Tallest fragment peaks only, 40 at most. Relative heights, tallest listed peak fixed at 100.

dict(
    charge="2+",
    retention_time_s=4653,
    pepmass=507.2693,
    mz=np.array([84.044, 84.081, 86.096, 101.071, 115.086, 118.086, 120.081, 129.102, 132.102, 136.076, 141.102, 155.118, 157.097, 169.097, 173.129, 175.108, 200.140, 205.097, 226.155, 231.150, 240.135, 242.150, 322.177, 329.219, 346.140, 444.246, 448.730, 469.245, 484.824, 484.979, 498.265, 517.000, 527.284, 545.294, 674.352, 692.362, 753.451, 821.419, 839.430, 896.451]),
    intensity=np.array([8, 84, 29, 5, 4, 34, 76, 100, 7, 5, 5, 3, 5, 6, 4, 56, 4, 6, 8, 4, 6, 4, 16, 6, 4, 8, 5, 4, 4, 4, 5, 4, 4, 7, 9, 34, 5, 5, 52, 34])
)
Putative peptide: KSIDTFFGV
Conf.: 0.99
Modifications: none | Elemental formula: C48H72N10O14 | Precursor mass error: +1.1 ppm | Cleavages seen: 6 of 8 | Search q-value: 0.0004 | Protein's organism: Homo sapiens | Precursor neutral mass: 1012.524 Da | Residues the ladder does not order: K1-I3
Fragment ions: 84.081 imm K-NH3, 86.096 imm L/I, 118.086 y_1, 120.081 imm F, 157.097 y_2-H2O, 175.108 y_2, 205.097 FG internal, 322.177 y_3, 329.219 b_3, 444.246 b_4, 448.730 b_8(2+), 469.245 y_4, 498.265 precursor-H2O(2+), 527.284 b_5-H2O, 545.294 b_5, 674.352 b_6-H2O, 692.362 b_6, 821.419 b_7-H2O, 839.430 b_7, 896.451 b_8

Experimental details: Species sampled: Homo sapiens. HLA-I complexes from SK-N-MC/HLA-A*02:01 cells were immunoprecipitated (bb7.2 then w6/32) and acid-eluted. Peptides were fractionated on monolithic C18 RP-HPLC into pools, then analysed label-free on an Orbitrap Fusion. Conditions of this sample: run type: fraction series; strain: SK-N-MC expressing HLA-A*02:01; material: cells; health: Ewing sarcoma; treatment: interferon gamma; dose: 100 IU/mL; time: 24 h; extract: HLA class I peptides (bb7.2 immunoprecipitation); fraction: 8. Digestion enzyme: none used. Fragmentation by HCD; spectra measured on Orbitrap Fusion.